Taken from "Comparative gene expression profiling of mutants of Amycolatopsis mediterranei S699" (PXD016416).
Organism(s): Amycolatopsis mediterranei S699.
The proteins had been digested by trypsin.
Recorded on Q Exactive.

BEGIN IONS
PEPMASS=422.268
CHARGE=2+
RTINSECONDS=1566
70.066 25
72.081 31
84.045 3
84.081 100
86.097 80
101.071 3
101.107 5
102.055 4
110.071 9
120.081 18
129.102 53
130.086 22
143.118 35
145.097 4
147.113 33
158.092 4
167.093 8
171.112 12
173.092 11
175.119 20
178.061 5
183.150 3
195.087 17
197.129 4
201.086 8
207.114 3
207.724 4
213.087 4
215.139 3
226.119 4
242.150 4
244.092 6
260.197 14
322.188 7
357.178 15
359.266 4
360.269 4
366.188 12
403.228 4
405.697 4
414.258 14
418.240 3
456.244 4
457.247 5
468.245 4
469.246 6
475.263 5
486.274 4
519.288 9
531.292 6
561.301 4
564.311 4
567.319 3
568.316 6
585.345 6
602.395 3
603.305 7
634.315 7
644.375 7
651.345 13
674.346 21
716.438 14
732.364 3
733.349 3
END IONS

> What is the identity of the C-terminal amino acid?
Lysine, K.

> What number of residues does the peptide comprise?
It has 7 residues.

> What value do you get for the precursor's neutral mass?
Applying (m/z − 1.00728) × 2 yields 842.521 Da.

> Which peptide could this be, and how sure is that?
KNELVLK
Confidence: strong, 90%

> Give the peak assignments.
147.113 y1, 260.197 y2, 359.266 y3, 129.102 y1-H2O, 130.086 y1-NH3, 226.119 b2-NH3, 468.245 b4-NH3, 567.319 b5-NH3, 101.107 a1, 357.178 internal NEL, 456.244 internal NELV, 72.081 imm V, 84.045 imm E-H2O, 84.081 imm K-NH3, 86.097 imm L/I, 102.055 imm E

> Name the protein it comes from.
Beta-phosphoglucomutase (RAM_15150, A0A9R0U8D6), residues 99 to 105.